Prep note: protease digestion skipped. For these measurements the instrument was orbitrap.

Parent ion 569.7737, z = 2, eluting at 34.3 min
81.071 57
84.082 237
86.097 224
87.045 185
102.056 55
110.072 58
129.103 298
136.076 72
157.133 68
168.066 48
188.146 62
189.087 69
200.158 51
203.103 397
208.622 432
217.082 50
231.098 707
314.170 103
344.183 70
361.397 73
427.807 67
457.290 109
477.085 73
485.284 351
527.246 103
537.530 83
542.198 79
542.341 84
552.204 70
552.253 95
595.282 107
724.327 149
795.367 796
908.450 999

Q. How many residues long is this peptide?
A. The peptide has 9 residues.

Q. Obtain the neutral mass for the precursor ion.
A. M = (m/z − 1.00728) × 2 = 1137.533 Da.

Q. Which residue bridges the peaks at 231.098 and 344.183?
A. Here the gap is 113.085, a match for leucine or isoleucine (L/I) with its residue mass of 113.084.

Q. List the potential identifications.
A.
1. TEIAEERQY | high

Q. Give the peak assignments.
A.
86.097: immonium L/I
102.056: immonium E
136.076: immonium Y
203.103: a2
231.098: b2
314.170: internal EIA
344.183: b3
595.282: y4
724.327: y5
795.367: y6
908.450: y7

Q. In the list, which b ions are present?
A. b2 and b3.